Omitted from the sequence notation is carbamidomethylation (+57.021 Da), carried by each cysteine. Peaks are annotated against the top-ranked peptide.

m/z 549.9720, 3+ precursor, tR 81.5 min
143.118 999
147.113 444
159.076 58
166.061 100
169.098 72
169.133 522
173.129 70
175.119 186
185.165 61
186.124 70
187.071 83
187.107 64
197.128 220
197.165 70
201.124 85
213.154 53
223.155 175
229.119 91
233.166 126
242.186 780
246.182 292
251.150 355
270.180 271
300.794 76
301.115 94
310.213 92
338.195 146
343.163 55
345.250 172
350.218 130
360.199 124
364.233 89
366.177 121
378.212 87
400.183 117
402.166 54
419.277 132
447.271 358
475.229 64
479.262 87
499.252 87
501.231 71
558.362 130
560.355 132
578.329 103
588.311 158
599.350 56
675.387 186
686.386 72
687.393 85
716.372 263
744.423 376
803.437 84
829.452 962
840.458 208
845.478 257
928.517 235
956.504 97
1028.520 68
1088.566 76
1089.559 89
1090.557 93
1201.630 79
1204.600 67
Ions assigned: 147.113 = y1; 169.133 = a2; 173.129 = y3++; 197.128 = b2; 246.182 = y2; 301.115 = internal GEN; 310.213 = b3; 338.195 = b6++; 343.163 = internal ENV; 345.250 = y3; 350.218 = internal VIH; 364.233 = internal IHI; 366.177 = internal HID; 400.183 = internal GENV; 402.166 = internal DQTG; 419.277 = a4; 447.271 = b4; 479.262 = internal IHID; 558.362 = y5; 560.355 = b5; 675.387 = b6; 687.393 = y6; 744.423 = y7; 803.437 = b7; 845.478 = y8; 956.504 = y9-NH3; 1088.566 = y10; 1090.557 = b10; 1201.630 = y11; 1204.600 = b11
First choice: PVIHIDQTGENVVVK (confidence 0.99)
Intensity explained: 43%; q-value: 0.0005; From protein: Amine oxidase [flavin-containing] B (Maob, P19643); Location: 234-248; Organism: Rattus norvegicus; Measured neutral mass: 1646.894 Da; Order not fixed by the main ion series: P1-V2

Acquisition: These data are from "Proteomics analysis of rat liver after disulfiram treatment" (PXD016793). In terms of species, the sample is from Rattus norvegicus. Experimental condition: strain: Sprague-Dawley; material: liver; treatment: disulfiram; dose: 100 mg/kg body weight; medium: standard diet; time: 12 weeks. Digested with trypsin. MS/MS on Q Exactive, fragmentation by HCD.